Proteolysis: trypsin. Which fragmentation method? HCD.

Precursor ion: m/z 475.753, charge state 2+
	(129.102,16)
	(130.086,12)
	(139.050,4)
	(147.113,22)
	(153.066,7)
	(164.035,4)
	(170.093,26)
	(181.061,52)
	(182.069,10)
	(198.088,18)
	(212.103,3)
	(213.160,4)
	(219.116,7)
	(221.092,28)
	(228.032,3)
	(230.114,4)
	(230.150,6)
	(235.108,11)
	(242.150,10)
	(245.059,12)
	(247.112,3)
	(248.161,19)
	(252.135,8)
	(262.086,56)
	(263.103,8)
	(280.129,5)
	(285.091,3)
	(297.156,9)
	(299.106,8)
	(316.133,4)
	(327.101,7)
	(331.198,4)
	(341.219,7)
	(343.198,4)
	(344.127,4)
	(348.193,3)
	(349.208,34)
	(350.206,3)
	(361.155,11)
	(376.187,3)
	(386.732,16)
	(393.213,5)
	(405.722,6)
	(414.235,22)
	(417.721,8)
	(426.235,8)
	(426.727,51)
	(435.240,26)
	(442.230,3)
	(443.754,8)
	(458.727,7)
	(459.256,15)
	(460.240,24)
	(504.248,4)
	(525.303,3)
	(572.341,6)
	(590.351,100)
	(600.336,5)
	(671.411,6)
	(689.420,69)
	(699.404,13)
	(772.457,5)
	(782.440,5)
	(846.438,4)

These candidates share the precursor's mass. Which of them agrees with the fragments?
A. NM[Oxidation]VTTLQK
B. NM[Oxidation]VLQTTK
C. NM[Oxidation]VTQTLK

NM[Oxidation]VLQTTK, choice B. Matched b and y ions per candidate: 5 for A, 7 for B and 5 for C.

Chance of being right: 0.99
Matched peaks:
- 590.351: y_5
- 689.420: y_6
- 262.086: b_2
- 349.208: y_3
- 460.240: y_4-NH3
- 147.113: y_1
- 248.161: y_2
- 198.088: b_2-CH4SO
- 129.102: y_1-H2O
- 459.256: y_4-H2O
- 130.086: y_1-NH3
- 245.059: b_2-NH3
- 361.155: b_3
- 242.150: int LQ
- 297.156: b_3-CH4SO
- 443.754: p-CH4SO(2+)
- 219.116: int M[Oxidation]V-CO
- 341.219: int VLQ
- 572.341: y_5-H2O
- 230.150: y_2-H2O
- 671.411: y_6-H2O
- 772.457: y_7-CH4SO
- 343.198: int LQT
- 230.114: int QT
- 344.127: b_3-NH3
- 213.160: int VL
- 331.198: y_3-H2O
- 247.112: int M[Oxidation]V
- 212.103: int QT-H2O